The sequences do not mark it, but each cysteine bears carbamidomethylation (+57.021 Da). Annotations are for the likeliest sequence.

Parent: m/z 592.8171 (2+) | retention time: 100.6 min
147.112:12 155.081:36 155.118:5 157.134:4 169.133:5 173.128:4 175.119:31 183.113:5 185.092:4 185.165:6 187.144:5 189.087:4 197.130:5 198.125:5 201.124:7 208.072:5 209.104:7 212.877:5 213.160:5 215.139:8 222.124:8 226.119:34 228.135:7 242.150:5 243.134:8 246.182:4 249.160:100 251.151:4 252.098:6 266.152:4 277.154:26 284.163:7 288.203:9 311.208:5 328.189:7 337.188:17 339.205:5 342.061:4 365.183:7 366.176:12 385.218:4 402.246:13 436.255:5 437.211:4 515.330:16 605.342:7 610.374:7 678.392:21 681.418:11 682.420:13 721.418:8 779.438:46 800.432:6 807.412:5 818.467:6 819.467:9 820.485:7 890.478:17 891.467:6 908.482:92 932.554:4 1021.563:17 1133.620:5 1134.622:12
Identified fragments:
- a2, 249.160
- y7, 908.482
- y6, 779.438
- y1, 175.119
- b2, 277.154
- y5, 678.392
- y8, 1021.563
- y7-H2O, 890.478
- y4, 515.330
- y3, 402.246
- y2, 288.203
- internal LE-CO, 215.139
- internal LE, 243.134
- internal LN, 228.135
- y3-NH3, 385.218
ID: YLETYLNLR
Confidence: 0.99
Molecular formula: C55H85N13O16; Precursor mass error: -3.4 ppm; Explained intensity: 52%; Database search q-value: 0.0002; Species: Rattus norvegicus; Residues whose order the peaks leave open: none

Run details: Taxon: Rattus norvegicus. Recorded for this sample: strain: Sprague-Dawley; material: liver; treatment: disulfiram; dose: 100 mg/kg body weight; medium: standard diet; time: 12 weeks. Enzyme: trypsin. Fragmentation was carried out by HCD, with Q Exactive as the instrument.